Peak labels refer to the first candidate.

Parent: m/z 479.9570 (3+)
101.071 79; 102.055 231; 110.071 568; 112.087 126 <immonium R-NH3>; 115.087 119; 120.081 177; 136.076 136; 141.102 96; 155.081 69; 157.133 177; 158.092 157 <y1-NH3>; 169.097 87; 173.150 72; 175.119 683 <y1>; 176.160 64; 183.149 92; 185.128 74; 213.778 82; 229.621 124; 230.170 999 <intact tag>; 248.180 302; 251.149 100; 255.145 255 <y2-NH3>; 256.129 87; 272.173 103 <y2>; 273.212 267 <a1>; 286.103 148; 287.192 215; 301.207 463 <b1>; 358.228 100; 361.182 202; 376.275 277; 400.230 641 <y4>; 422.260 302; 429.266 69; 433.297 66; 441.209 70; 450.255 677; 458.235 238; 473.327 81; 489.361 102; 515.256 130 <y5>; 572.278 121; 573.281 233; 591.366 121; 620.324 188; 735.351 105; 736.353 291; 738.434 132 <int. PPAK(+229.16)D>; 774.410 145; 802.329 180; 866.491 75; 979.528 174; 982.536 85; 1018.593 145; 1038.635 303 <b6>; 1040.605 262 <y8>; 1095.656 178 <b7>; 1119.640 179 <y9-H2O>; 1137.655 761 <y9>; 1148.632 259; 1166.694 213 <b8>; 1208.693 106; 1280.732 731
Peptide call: (+229.16)-APPAK(+229.16)DGAPR (prob. 0.99)
Theoretical neutral mass: 1436.8505 Da; Mass error: -1.0 ppm; Share of listed intensity explained: 42%; From protein: RNA polymerase-associated protein RTF1 homolog (RTF1, Q92541); Residues: 686-695; Taxon: Homo sapiens; Order taken from the database: P3-K5

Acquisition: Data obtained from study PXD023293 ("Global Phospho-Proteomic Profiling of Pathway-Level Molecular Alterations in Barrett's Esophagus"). The sample material stems from Homo sapiens. Sample conditions: material: esophageal biopsy; multiplexed: Barrett's esophagus, paired adjacent normal and non-Barrett's control biopsies. The peptides come from proteins digested with trypsin. Instrument of acquisition: Q Exactive HF-X. Multiply charged fragments may be listed at their singly charged m/z, since the data were charge-deconvoluted.